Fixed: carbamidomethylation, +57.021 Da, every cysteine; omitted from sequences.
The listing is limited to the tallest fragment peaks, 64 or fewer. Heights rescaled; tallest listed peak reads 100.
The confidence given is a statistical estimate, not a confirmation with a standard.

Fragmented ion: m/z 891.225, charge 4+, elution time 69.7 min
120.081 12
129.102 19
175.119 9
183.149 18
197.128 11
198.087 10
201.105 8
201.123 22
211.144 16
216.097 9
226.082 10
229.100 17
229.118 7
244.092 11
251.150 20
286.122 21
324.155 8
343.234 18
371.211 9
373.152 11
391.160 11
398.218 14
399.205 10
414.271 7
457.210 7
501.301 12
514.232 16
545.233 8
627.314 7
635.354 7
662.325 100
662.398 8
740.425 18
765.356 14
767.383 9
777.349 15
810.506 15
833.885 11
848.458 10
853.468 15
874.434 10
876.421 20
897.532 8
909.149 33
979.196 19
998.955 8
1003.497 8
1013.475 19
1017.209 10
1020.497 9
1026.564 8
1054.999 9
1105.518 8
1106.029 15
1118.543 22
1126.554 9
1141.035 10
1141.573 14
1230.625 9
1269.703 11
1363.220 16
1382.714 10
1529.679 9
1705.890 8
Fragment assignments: 129.102 [y1-H2O] | 201.123 [a2] | 229.118 [b2] | 286.122 [int. GPM] | 324.155 [int. PEP] | 343.234 [y3] | 399.205 [int. LGPM] | 414.271 [y4] | 501.301 [y5] | 514.232 [b5] | 627.314 [b6] | 635.354 [y12(2+)] | 740.425 [y14(2+)] | 810.506 [y8] | 853.468 [y16(2+)] | 897.532 [y9] | 909.149 [y25(3+)] | 979.196 [y27(3+)] | 1269.703 [y12] | 1363.220 [y25(2+)]
Possible sequences:
1. DLGPMIPLPVKDQDHTVPEPLKN[Deamidated]ESPVISAPVK | 90%
Matched intensity: 33% | Bond coverage: 12 of 32 | Source protein: Microtubule-associated protein 6 (MAP6, Q96JE9) | Order not shown by the fragments: D1-L2, G3-M5, P7-L8, P9-V17, P18-E19, P20-L21, K22-E24, P26-I28, P31-K33

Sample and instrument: Sample source (organism): Homo sapiens. The sample: clinical group: histologically normal; time: adult; material: spinal cord; extract: basic reversed-phase peptide fractionation; method: basic reversed-phase fractionation, LTQ Orbitrap Elite; fraction: 15. Cleavage enzyme: trypsin. For these spectra the fragmentation method was HCD.